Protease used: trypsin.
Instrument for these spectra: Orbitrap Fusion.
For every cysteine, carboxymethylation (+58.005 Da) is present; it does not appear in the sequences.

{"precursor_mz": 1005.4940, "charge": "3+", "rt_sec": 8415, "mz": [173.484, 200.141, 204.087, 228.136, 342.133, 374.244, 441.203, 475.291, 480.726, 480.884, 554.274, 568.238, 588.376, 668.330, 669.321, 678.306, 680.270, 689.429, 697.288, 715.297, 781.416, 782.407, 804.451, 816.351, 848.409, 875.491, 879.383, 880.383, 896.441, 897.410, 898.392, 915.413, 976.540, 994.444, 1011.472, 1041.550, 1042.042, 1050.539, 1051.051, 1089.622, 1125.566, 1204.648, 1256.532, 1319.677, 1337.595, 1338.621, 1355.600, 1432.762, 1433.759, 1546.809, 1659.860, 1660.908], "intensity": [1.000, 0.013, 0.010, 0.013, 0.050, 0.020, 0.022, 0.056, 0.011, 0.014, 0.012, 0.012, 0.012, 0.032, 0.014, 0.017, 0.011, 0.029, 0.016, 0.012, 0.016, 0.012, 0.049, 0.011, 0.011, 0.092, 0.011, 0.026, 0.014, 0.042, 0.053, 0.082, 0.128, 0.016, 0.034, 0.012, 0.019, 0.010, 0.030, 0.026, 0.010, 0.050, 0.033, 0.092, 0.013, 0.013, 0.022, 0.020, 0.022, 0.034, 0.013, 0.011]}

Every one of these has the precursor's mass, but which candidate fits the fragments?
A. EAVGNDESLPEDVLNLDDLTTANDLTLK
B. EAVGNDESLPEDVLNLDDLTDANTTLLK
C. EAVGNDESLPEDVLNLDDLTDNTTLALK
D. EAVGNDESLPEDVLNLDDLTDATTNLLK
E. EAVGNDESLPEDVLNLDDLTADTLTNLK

Best fit: E

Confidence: 99%
Peak assignments: 374.244 -> y3 +NLK | 475.291 -> y4 +T | 588.376 -> y5 +L | 689.429 -> y6 +T | 804.451 -> y7 +D | 875.491 -> y8 +A | 976.540 -> y9 +T | 1089.622 -> y10 +L | 1204.648 -> y11 +D | 1319.677 -> y12 +D | 1432.762 -> y13 +L | 1546.809 -> y14 +N | 1050.539 -> y19²⁺ | 715.297 -> b7 | 915.413 -> b9 +SL | 1256.532 -> b12 +PED | 1355.600 -> b13 +V | 1041.550 -> y19-H2O²⁺ | 1042.042 -> y19-NH3²⁺ | 568.238 -> b6-H2O | 697.288 -> b7-H2O | 897.410 -> b9-H2O | 898.392 -> b9-NH3 | 994.444 -> b10-H2O | 1337.595 -> b13-H2O | 200.141 -> int. LN-CO | 228.136 -> int. LN | 342.133 -> int. PED | 441.203 -> int. PEDV | 668.330 -> int. PEDVLN | 1433.759 -> y13 iso1